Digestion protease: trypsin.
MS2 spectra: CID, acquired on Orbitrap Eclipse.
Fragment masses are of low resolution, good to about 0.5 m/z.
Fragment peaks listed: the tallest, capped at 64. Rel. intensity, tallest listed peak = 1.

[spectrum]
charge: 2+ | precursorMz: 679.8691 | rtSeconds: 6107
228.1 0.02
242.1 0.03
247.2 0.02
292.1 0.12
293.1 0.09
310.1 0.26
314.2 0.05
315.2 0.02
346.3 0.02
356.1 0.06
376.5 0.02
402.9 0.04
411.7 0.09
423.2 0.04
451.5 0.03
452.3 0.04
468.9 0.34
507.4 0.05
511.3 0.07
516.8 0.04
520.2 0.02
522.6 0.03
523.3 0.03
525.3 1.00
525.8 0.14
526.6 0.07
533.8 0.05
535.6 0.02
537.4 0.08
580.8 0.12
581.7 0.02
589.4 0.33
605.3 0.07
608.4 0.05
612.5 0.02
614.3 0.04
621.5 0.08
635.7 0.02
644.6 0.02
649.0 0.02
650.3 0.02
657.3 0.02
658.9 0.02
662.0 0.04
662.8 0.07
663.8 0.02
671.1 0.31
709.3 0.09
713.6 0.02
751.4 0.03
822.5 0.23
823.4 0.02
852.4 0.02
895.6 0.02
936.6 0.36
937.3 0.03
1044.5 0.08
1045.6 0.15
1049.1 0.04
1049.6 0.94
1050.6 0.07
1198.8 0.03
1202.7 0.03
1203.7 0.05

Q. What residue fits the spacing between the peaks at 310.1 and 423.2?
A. The separation is 113.1, consistent with leucine or isoleucine (L/I) at residue mass 113.1.

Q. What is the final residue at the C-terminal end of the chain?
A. Tyrosine, symbol Y.

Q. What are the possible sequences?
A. [+304.2071]-AMTTLNIQY 99%

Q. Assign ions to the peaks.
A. 292.1 is y2-H2O; 310.1 is y2; 423.2 is y3; 507.4 is b2; 520.2 is y4-NH3; 537.4 is y4; 608.4 is b3; 671.1 is parent-H2O++; 709.3 is b4; 751.4 is y6; 822.5 is b5; 823.4 is b5 13C; 936.6 is b6; 1049.6 is b7; 1050.6 is b7 13C

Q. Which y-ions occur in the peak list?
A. y2, y3, y4 and y6.

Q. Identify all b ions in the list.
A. b2, b3, b4, b5, b6 and b7.